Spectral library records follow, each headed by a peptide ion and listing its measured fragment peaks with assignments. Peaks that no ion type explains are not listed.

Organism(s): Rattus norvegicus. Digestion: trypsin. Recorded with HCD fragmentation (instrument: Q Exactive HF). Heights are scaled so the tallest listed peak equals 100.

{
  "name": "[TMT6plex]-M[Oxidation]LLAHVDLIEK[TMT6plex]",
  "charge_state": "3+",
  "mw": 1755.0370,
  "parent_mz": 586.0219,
  "peaks": [[102.055,1.76,"E immonium"],[110.072,16.16,"H immonium"],[230.171,18.37,"tag ion"],[376.276,100.00,"y1"],[406.239,5.12,"b5^2"],[455.775,1.15,"b6^2"],[487.309,2.82,"y2-H2O"],[505.321,8.51,"y2"],[564.688,1.28,"prec-CH4SO^3"],[565.020,1.72,"prec-CH4SO^3 M+1"],[569.827,1.15,"b8^2"],[603.370,1.94,"b3"],[674.415,6.51,"b4"],[731.493,3.63,"y4"],[846.515,8.19,"y5"],[945.580,1.92,"y6"]]
}
How sure: 99%

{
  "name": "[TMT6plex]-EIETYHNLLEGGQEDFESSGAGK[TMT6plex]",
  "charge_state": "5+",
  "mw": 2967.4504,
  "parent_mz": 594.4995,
  "peaks": [[101.072,15.91,"Q immonium"],[102.055,20.36,"E immonium"],[110.072,29.59,"H immonium"],[115.051,4.72,"int. GG"],[120.081,46.48,"F immonium"],[136.076,9.44,"Y immonium"],[186.087,5.24,"int. GQ"],[217.153,5.16,"y2^2"],[230.171,15.58,"tag ion"],[245.077,6.32,"int. ED"],[252.671,5.23,"y3^2"],[277.119,6.43,"int. FE"],[376.276,45.48,"y1"],[392.146,5.46,"int. EDF"],[433.298,100.00,"y2"],[501.757,6.90,"b6^2"],[504.336,16.97,"y3"],[558.780,41.65,"b7^2"],[561.358,25.17,"y4"],[606.321,29.42,"b8-H2O^2"],[615.323,56.59,"b8^2"],[648.388,8.26,"y5"],[671.864,22.19,"b9^2"],[735.424,11.29,"y6"],[736.390,23.58,"b10^2"],[764.896,7.80,"b11^2"],[765.404,8.83,"b11^2 M+1"],[793.411,9.94,"b12^2"],[857.440,8.14,"b13^2"],[865.456,9.37,"b5"],[970.966,5.26,"b15-NH3^2"],[979.473,16.63,"b15^2"],[1002.515,4.84,"b6"]]
}
How sure: 99%

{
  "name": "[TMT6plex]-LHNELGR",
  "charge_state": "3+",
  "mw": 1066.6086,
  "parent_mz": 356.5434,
  "peaks": [[102.056,4.13,"E immonium"],[110.072,67.37,"H immonium"],[112.087,9.58,"R-NH3 immonium"],[158.092,10.67,"y1-NH3"],[175.119,51.74,"y1"],[215.114,6.00,"y2-NH3"],[230.171,36.20,"tag ion"],[232.141,19.76,"y2"],[240.660,10.74,"b2^2"],[244.093,2.98,"int. NE"],[297.681,8.20,"b3^2"],[315.260,24.61,"a1"],[343.255,100.00,"b1"],[345.227,14.75,"y3"],[350.871,5.97,"prec-NH3^3"],[353.692,4.14,"b4-NH3^2"],[362.206,3.07,"b4^2"],[452.323,3.32,"a2"],[456.258,6.41,"y4-H2O"],[474.268,10.36,"y4"],[480.314,16.07,"b2"],[571.284,5.19,"y5-NH3"],[588.310,11.84,"y5"]]
}
How sure: 99%

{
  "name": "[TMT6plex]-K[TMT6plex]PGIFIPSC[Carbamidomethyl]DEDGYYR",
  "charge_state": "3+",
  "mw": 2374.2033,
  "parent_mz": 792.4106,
  "peaks": [[120.081,6.19,"F immonium"],[136.076,10.88,"Y immonium"],[175.119,18.59,"y1"],[185.092,4.73,"int. PS"],[230.170,23.90,"tag ion"],[294.219,9.96,"b1^2"],[321.157,3.74,"y2-NH3"],[427.798,21.68,"b4^2"],[460.150,4.17,"int. PSC[Carbamidomethyl]D"],[501.333,100.00,"b5^2"],[557.874,66.09,"b6^2"],[558.266,33.31,"y4"],[587.430,19.74,"b1"],[631.243,19.74,"y10^2"],[673.292,7.04,"y5"],[704.220,5.49,"int. PSC[Carbamidomethyl]DED"],[786.401,4.24,"prec-H2O^3"],[802.335,10.53,"y6"],[854.581,4.79,"b4"],[909.488,9.59,"b12^2"],[1001.669,16.37,"b5"],[1077.380,5.10,"y8"],[1114.746,15.14,"b6"],[1164.426,13.68,"y9"],[1261.481,73.59,"y10"],[1374.554,4.13,"y11"],[1521.614,3.52,"y12"],[1788.781,4.51,"y15"]]
}
How sure: 99%